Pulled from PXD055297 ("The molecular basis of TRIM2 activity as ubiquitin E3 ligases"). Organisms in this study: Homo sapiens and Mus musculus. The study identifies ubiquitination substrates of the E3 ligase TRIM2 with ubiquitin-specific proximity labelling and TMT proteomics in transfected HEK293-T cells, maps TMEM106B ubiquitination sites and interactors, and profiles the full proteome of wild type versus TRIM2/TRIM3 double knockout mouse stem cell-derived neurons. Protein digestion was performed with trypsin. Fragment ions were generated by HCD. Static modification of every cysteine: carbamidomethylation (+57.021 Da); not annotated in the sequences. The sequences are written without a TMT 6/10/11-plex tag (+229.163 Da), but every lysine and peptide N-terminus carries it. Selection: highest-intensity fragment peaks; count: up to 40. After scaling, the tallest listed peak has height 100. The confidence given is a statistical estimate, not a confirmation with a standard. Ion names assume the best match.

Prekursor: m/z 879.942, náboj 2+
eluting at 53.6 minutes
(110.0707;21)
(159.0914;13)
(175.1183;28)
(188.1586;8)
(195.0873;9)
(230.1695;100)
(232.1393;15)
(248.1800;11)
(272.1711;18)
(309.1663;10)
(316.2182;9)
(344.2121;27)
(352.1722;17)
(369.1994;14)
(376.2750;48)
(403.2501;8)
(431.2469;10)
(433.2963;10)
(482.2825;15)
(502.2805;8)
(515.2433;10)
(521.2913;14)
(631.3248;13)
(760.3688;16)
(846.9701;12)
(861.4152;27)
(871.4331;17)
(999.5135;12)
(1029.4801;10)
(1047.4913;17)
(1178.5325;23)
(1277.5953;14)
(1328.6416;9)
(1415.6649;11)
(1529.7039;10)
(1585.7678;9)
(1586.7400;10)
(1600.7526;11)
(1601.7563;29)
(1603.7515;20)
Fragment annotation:
y1+ +R	175.1183
y2+ +G	232.1393
y3+ +H	369.1994
y4+ +I	482.2825
y8+	999.5135
y11+ +AEE	1328.6416
y12+ +S	1415.6649
b1+ +N	344.2121
b2+ +S	431.2469
b3+ +A	502.2805
b4+ +E	631.3248
b5+ +E	760.3688
b6+ +T	861.4152
b7+ +W	1047.4913
b8+ +M	1178.5325
b9+ +V	1277.5953
y3-NH3+	352.1722
b7-H2O+	1029.4801
a1+	316.2182
a2+	403.2501
parent-NH3++	871.4331
int HG	195.0873
Imm-H	110.0707
Imm-W	159.0914
cleaved tag	230.1695
Putative IDs:
#1 NSAEETWMVIHGR	99%
Molecular formula: C73[13C]4H120N21[15N]O23S; Backbone bonds with an ion: 12 of 12; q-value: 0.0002; Protein's organism: Mus musculus; Stretches of unproven order: none